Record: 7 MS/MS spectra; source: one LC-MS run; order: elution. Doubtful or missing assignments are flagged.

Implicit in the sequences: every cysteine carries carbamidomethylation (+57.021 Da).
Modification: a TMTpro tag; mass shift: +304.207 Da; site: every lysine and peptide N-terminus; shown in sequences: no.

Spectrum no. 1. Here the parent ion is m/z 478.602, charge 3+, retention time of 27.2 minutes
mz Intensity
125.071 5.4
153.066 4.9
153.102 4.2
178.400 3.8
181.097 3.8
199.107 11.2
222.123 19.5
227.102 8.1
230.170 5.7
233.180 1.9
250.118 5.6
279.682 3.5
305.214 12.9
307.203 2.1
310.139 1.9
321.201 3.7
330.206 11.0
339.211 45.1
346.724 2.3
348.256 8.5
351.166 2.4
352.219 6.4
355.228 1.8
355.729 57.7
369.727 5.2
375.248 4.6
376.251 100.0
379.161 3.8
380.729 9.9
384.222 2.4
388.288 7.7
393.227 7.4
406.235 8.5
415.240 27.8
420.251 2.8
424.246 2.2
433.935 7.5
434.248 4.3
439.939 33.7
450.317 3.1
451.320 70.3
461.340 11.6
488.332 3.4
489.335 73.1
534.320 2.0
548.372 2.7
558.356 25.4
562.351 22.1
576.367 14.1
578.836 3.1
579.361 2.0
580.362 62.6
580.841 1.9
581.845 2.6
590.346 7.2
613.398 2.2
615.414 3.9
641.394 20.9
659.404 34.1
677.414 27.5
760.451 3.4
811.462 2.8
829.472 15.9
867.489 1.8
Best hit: AIST(+79.97)PEK
Confidence: 95%
Precursor neutral mass: 1432.784 Da
Peak assignments:
376.251 → b1
489.335 → b2
451.320 → y1
580.362 → y2
339.211 → y3++
659.404 → b4-H3PO4
677.414 → y3
558.356 → b3-H2O
562.351 → y2-H2O
576.367 → b3
305.214 → tag ion
461.340 → a2
199.107 → internal-PE-CO
330.206 → y3-H2O++
380.729 → y4-H3PO4++
348.256 → a1
227.102 → internal-PE
760.451 → y4-H3PO4
548.372 → a3
424.246 → y5-H3PO4++

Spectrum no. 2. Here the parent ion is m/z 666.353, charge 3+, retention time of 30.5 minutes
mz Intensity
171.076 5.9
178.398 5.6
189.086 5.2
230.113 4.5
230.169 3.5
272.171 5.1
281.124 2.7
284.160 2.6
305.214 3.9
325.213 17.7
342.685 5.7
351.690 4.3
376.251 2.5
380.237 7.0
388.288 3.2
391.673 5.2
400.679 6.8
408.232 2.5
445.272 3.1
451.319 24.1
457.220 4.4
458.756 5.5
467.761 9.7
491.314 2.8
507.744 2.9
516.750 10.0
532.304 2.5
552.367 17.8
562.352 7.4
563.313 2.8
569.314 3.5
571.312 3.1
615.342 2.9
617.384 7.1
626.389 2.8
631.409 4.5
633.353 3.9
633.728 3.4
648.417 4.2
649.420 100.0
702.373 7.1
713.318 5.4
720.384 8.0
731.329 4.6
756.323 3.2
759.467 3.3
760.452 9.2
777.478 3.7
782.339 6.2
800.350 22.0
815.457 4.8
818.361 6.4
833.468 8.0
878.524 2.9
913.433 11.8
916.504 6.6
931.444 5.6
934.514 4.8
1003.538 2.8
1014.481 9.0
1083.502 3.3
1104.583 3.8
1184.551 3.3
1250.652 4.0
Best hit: AS(+79.97)STSLTSTQPTK
Confidence: 85%
Next best: ASS(+79.97)TSLTSTQPTK (15%)
The doubt is over which residue is modified.
Precursor neutral mass: 1996.037 Da
Peak assignments for the leading candidate:
649.420 → y3
451.319 → y1
800.350 → b5-H2O
552.367 → y2
325.213 → y3++
913.433 → b6-H2O
760.452 → y4-NH3
1014.481 → b7-H2O
720.384 → b5-H3PO4
833.468 → b6-H3PO4
380.237 → y4-H2O++
818.361 → b5
171.076 → internal-ST-H2O
931.444 → b6
713.318 → b4-H2O
189.086 → internal-ST
934.514 → b7-H3PO4
731.329 → b4
230.113 → internal-TQ
631.409 → y3-H2O
1250.652 → b10-H3PO4
633.353 → b4-H3PO4
305.214 → tag ion
777.478 → y4
759.467 → y4-H2O
445.272 → b2-H3PO4
878.524 → y5
532.304 → b3-H3PO4
376.251 → b1

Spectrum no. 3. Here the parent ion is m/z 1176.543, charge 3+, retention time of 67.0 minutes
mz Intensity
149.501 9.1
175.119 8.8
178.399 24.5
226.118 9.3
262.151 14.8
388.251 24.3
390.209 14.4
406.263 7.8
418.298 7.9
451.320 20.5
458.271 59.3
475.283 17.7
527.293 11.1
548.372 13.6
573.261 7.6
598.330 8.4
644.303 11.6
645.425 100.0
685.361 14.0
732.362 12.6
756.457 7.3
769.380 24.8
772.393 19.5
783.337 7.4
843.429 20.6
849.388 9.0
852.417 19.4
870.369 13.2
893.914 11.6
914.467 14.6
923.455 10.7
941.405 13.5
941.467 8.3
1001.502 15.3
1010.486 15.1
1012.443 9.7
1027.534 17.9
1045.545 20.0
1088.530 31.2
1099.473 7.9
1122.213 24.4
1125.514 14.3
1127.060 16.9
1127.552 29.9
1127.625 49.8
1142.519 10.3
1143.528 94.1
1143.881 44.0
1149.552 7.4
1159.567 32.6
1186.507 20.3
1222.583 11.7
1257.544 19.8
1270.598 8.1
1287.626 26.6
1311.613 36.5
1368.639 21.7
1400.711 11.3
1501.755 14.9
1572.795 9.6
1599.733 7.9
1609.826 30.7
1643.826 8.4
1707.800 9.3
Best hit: TS(+79.97)PVTASDPAGPSYAAATLQASSAASSAS(+79.97)PVSR
Confidence: 95%
Precursor neutral mass: 3526.607 Da
Peak assignments:
1143.528 → b8
458.271 → y4
1143.881 → precursor-H3PO4+++
1311.613 → b10
1159.567 → y13-H3PO4
1088.530 → y12-H3PO4
1287.626 → y14-H3PO4
769.380 → b4
1368.639 → b11
843.429 → y9-H3PO4
1186.507 → y12
1045.545 → b8-H3PO4
1257.544 → y13
772.393 → y8-H3PO4
852.417 → b5-H2O
475.283 → b2-H3PO4
1001.502 → y11-H3PO4
1010.486 → b7-H2O
1501.755 → y16-H3PO4
262.151 → y2
914.467 → y10-H3PO4
1125.514 → b8-H2O
685.361 → y7-H3PO4
941.405 → y9
870.369 → y8
1400.711 → y15-H3PO4
527.293 → y5-H3PO4
923.455 → b6-H2O
1012.443 → y10
1572.795 → y17-H3PO4
226.118 → internal-PAG
175.119 → y1
1643.826 → y18-H3PO4
598.330 → y6-H3PO4
941.467 → b6
1099.473 → y11
1599.733 → y16
406.263 → b1
573.261 → b2
783.337 → y7

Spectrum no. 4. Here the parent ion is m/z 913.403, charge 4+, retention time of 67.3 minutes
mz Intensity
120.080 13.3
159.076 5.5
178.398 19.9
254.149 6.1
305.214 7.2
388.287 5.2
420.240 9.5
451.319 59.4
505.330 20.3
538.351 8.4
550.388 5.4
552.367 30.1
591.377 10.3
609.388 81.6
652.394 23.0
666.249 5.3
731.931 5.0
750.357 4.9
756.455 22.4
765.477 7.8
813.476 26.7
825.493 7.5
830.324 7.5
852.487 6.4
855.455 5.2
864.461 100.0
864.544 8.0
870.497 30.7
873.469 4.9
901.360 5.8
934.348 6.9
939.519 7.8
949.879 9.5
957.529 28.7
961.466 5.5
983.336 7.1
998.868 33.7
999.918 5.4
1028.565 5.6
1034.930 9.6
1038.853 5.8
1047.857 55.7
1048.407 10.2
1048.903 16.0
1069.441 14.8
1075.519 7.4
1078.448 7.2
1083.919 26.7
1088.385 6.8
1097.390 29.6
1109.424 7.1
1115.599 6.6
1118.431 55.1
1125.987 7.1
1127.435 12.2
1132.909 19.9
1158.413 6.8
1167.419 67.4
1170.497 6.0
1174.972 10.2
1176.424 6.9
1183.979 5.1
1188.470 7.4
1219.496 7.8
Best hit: DS(+79.97)QDASAEQS(+79.97)DHDDEVASLASASGGFGTK
Confidence: 60%
Next best: DSQDAS(+79.97)AEQS(+79.97)DHDDEVASLASASGGFGTK (20%); DS(+79.97)QDAS(+79.97)AEQSDHDDEVASLASASGGFGTK (5%)
The doubt is over which residue is modified.
Precursor neutral mass: 3649.583 Da
Peak assignments for the leading candidate:
609.388 → y3
1167.419 → b18-H2O++
451.319 → y1
1047.857 → b15++
998.868 → b15-H3PO4++
870.497 → y6
552.367 → y2
1097.390 → b16++
957.529 → y7
813.476 → y5
1083.919 → b17-H3PO4++
756.455 → y4
1132.909 → b17++
1048.903 → b16-H3PO4++ isotope
120.080 → imm. F
1127.435 → b18-H3PO4++
591.377 → y3-H2O
1048.407 → b16-H3PO4++
420.240 → b1
939.519 → y7-H2O
1219.496 → b20-H3PO4++
830.324 → b4
1188.470 → b8
1075.519 → y19-H2O++
305.214 → tag ion
983.336 → b14++
1176.424 → b18++
934.348 → b14-H3PO4++
1088.385 → b16-H2O++
1115.599 → y9
852.487 → y6-H2O
1038.853 → b15-H2O++
901.360 → b5
1028.565 → y8
159.076 → internal-AS
1183.979 → b19-H3PO4++

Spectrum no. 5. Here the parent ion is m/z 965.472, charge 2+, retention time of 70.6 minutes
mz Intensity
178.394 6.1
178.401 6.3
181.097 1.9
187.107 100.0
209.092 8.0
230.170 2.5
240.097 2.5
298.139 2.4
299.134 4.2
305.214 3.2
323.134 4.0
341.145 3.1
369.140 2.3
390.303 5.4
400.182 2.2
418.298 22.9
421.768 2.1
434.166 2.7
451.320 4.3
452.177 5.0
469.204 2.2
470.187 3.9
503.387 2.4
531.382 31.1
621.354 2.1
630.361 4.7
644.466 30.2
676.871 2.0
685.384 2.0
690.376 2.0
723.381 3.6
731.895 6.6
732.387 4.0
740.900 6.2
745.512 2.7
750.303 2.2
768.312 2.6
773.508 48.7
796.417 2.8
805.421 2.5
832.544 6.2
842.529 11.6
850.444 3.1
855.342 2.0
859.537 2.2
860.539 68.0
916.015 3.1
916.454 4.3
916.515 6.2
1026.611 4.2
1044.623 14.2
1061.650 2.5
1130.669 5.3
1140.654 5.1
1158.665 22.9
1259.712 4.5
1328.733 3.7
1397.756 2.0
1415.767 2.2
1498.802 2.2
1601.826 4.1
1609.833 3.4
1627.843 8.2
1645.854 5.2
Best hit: LIIESPSNTS(+79.97)STEPA
Confidence: 50%
Next best: LIIESPSNTSS(+79.97)TEPA (35%); LIIESPSNTSST(+79.97)EPA (15%)
The doubt is over which residue is modified.
Precursor neutral mass: 1928.929 Da
Peak assignments for the leading candidate:
187.107 → y2
860.539 → b5
773.508 → b4
531.382 → b2
644.466 → b3
1158.665 → b8
418.298 → b1
1044.623 → b7
842.529 → b5-H2O
832.544 → a5
390.303 → a1
1130.669 → a8
1645.854 → b13-H3PO4
1140.654 → b8-H2O
1259.712 → b9
1026.611 → b7-H2O
299.134 → internal-PSN
1328.733 → b10-H3PO4
305.214 → tag ion
745.512 → a4
298.139 → y3-H2O
503.387 → a2
400.182 → internal-PSNT
1415.767 → b11-H3PO4

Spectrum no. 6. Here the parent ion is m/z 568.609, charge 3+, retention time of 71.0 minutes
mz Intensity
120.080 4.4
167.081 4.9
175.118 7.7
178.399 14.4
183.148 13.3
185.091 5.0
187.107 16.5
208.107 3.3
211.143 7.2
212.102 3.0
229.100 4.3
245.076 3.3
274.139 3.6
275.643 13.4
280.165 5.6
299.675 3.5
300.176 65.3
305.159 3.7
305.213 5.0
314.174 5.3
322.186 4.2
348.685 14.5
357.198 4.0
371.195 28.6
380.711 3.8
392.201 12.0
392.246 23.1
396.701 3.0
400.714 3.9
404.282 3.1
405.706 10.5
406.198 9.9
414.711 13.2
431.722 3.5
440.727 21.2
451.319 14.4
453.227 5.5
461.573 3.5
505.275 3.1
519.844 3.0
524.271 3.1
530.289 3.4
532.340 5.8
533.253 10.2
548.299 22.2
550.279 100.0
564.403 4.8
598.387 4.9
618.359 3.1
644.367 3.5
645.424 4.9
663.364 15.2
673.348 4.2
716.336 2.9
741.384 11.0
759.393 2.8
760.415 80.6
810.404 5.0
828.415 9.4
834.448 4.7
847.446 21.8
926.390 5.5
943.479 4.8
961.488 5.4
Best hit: SSS(+79.97)PNSPLPMFR
Confidence: 75%
Next best: SS(+79.97)SPNSPLPMFR (25%)
The doubt is over which residue is modified.
Precursor neutral mass: 1702.805 Da
Peak assignments for the leading candidate:
550.279 → y4
760.415 → y6
392.246 → b1
548.299 → b3-H3PO4
847.446 → y7
663.364 → y5
275.643 → y4++
183.148 → internal-PL-CO
533.253 → y4-NH3
175.118 → y1
211.143 → internal-PL
926.390 → b6-H2O
453.227 → y3
961.488 → y8
305.213 → tag ion
185.091 → internal-SP
167.081 → internal-SP-H2O
943.479 → b7-H3PO4
120.080 → imm. F
229.100 → internal-PM
322.186 → y2
380.711 → y6++
305.159 → y2-NH3
212.102 → internal-PN
759.393 → b5-H3PO4

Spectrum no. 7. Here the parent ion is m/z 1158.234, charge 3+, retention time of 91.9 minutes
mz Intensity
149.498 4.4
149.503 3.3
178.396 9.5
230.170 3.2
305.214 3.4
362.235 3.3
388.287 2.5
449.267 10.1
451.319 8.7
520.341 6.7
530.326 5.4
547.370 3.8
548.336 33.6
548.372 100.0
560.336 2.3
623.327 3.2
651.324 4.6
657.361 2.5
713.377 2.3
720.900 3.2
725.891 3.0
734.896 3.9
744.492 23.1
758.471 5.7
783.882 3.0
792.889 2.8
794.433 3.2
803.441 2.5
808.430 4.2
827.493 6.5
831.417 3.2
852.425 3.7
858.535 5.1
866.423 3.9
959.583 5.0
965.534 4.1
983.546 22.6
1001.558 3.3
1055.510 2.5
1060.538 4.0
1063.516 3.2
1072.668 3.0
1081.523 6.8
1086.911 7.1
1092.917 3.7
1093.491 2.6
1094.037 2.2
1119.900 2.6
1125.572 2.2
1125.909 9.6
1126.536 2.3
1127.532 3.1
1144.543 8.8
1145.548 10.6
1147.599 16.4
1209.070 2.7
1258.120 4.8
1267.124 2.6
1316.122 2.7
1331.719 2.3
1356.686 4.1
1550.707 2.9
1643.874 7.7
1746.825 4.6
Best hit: GSVPLS(+79.97)SS(+79.97)PPATHFPDETEITNPVPK
Confidence: 60%
Next best: GSVPLSS(+79.97)S(+79.97)PPATHFPDETEITNPVPK (20%); GSVPLS(+79.97)S(+79.97)SPPATHFPDETEITNPVPK (10%)
The doubt is over which residue is modified.
Precursor neutral mass: 3471.680 Da
Peak assignments for the leading candidate:
548.372 → y2
548.336 → b3
744.492 → y4
1147.599 → y18++
449.267 → b2
451.319 → y1
1643.874 → y12
1081.523 → b8-H3PO4
520.341 → a3
827.493 → b6-H3PO4
758.471 → b5
530.326 → b3-H2O
858.535 → y5
959.583 → y6
651.324 → internal-PPATHF
866.423 → b14-H3PO4++
305.214 → tag ion
362.235 → b1
1072.668 → y7
792.889 → b13-H3PO4++
1316.122 → b22-H3PO4++
1125.572 → precursor-H3PO4+++

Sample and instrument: Species: Homo sapiens. Urea lysis, reduction/alkylation, LysC/trypsin digestion, TMTpro-18plex labelling, Fe-NTA phosphopeptide enrichment (mini-phos), StageTip desalting; nanoLC on Accucore C18 column, Orbitrap Fusion Lumos with FAIMSpro, high-resolution MS2. Sample conditions: extract: phosphopeptide enrichment (Fe-NTA). The protease used was trypsin. The instrument was Orbitrap Fusion Lumos, and the fragmentation method was HCD.